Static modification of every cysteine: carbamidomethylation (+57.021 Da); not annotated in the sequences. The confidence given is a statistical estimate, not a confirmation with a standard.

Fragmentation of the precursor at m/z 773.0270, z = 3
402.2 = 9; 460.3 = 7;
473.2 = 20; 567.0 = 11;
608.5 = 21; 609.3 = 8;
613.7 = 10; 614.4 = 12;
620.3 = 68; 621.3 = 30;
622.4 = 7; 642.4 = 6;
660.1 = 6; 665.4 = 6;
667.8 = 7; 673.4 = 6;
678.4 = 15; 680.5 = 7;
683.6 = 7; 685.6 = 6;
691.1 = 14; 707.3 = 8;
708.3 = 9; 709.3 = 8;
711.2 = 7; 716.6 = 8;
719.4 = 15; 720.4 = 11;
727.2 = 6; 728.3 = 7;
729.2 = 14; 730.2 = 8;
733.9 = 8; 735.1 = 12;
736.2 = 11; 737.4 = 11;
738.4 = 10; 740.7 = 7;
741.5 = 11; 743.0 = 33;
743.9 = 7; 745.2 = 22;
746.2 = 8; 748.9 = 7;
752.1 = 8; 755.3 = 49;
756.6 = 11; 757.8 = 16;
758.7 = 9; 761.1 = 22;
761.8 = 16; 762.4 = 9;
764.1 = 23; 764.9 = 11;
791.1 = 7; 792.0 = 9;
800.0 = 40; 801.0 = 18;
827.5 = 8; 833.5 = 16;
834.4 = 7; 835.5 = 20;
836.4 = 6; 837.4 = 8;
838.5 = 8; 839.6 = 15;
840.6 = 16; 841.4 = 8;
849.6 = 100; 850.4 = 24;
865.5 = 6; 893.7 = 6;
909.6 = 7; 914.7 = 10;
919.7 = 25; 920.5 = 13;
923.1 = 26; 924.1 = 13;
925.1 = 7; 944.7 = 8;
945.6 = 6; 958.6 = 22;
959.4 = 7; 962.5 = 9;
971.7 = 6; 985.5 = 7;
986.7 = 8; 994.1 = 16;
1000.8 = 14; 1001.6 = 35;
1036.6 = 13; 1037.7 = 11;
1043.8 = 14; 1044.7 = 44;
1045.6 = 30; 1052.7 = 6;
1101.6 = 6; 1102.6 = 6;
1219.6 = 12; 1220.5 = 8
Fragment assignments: 402.2 (y4), 473.2 (y5), 613.7 (b10(2+)), 620.3 (y6), 621.3 (y6 13C), 678.4 (b11(2+)), 719.4 (y7), 743.0 (b12(2+)), 800.0 (b13(2+)), 833.5 (y8), 834.4 (y8 13C), 849.6 (b14(2+)), 923.1 (b15(2+)), 958.6 (b16(2+)), 962.5 (y9), 994.1 (b17(2+)), 1001.6 (y17(2+)), 1043.8 (b18(2+)), 1044.7 (y18(2+)), 1101.6 (y19(2+))
ID: DISIHHFTCDEENVFAAVGR (very strong, 99%)
Elemental formula: C100H149N29O33S
Calculated mass: 2316.0593 Da
Precursor error: -0.1 ppm
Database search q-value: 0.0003
Measured neutral mass: 2316.059 Da
Specificity: one end was not made by the enzyme

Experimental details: Sample details: run type: standard; material: synthetic tryptic peptide pool. Spectra from Orbitrap Fusion ETD, fragmentation method CID. Fragments were measured at unit resolution, so match them within 0.5 m/z. Source: synthetic peptides.